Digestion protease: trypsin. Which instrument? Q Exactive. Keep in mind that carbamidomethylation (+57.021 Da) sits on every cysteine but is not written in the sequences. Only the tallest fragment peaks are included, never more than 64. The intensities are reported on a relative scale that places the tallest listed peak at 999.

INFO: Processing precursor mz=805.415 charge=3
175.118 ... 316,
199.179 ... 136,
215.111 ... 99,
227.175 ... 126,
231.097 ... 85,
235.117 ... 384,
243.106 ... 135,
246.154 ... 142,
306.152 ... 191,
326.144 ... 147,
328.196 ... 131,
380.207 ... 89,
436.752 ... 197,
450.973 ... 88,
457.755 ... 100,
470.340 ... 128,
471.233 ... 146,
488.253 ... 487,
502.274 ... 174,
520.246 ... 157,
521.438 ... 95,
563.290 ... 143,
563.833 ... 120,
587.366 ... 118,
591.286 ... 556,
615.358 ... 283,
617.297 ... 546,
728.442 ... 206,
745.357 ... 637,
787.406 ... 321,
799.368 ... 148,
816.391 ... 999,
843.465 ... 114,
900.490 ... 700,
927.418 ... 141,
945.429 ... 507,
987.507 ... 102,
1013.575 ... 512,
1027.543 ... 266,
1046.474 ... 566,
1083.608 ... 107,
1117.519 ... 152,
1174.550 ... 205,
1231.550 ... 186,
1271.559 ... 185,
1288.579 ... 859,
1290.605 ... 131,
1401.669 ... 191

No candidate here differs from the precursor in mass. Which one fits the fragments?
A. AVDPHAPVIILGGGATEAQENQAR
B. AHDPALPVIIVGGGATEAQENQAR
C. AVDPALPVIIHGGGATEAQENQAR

A (AVDPHAPVIILGGGATEAQENQAR).

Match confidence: 0.99
Peak annotations:
ion	m/z
y1	175.118
y2	246.154
y4	488.253
y5	617.297
y6	745.357
y7	816.391
y8	945.429
y9	1046.474
y10	1117.519
y11	1174.550
y12	1231.550
y13	1288.579
y14	1401.669
b5	520.246
b6	591.286
b8	787.406
b9	900.490
b10	1013.575
b11(2+)	563.833
y4-17	471.233
y7-17	799.368
y8-18	927.418
y13-17	1271.559
a6	563.290
int II-28	199.179
int NQ-28	215.111
int II	227.175
int TE	231.097
int PH	235.117
int NQ	243.106
int PHA	306.152
int PHAPV	502.274
int PHAPVI	615.358